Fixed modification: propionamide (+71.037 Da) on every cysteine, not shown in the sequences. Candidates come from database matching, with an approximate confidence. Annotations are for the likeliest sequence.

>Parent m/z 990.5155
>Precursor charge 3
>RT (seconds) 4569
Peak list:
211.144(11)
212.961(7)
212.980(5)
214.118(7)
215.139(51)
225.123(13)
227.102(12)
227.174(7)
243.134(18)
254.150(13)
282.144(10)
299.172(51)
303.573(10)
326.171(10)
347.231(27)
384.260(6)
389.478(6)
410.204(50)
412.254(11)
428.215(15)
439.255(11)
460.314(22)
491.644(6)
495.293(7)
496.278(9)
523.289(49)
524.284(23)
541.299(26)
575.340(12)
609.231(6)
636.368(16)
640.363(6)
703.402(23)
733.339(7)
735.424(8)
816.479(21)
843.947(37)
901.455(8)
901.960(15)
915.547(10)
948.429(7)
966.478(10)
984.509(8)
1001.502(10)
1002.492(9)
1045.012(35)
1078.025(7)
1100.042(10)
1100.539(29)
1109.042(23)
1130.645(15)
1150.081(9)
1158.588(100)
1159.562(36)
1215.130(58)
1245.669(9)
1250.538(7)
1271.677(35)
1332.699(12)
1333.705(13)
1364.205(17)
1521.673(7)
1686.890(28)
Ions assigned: 347.231 (y(3) +SLK), 460.314 (y(4) +I), 575.340 (y(5) +D), 703.402 (y(6) +Q), 816.479 (y(7) +I), 915.547 (y(8) +V), 1130.645 (y(10) +SQ), 1245.669 (y(11) +D), 1332.699 (y(12) +S), 1686.890 (y(15) +PEK), 843.947 (y(15)(2+)), 901.455 (y(16)(2+) +D), 1001.502 (y(18)(2+) +AE), 1045.012 (y(19)(2+) +S), 1109.042 (y(20)(2+) +Q), 1158.588 (y(21)(2+) +V), 1215.130 (y(22)(2+) +I), 1271.677 (y(23)(2+) +L), 1364.205 (y(25)(2+) +GQ), 243.134 (b(2) +EI), 428.215 (b(4) +GQ), 541.299 (b(5) +L), 1100.042 (y(20)-H2O(2+)), 1100.539 (y(20)-NH3(2+)), 1150.081 (y(21)-NH3(2+)), 225.123 (b(2)-H2O), 282.144 (b(3)-H2O), 410.204 (b(4)-H2O), 523.289 (b(5)-H2O), 636.368 (b(6)-H2O), 215.139 (a(2)), 984.509 (precursor-H2O(3+)), 227.102 (int. PE), 227.174 (int. LI), 299.172 (int. IGQ), 412.254 (int. IGQL), 901.960 (y(16)(2+) isotope), 1333.705 (y(12) isotope)
Match: EIGQLIVQSAEDPEKSDSQVIQDISLK
Est. probability: 99%
Modified residues: none; Elemental formula: C127H213N33O48; Precursor error: +0.2 ppm; Share of listed intensity explained: 79%; Taxon: Bos taurus; Measured neutral mass: 2968.525 Da; Residues whose order the peaks leave open: E1-I2, G3-Q4, A10-E11, P13-K15, S18-Q19, S25-K27

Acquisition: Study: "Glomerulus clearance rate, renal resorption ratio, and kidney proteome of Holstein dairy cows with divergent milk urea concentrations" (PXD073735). Origin (species): Bos taurus. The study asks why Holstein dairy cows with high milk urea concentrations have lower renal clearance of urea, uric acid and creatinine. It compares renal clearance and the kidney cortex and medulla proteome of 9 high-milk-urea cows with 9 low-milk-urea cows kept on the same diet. The sample was digested using trypsin. Instrument: Q Exactive HF.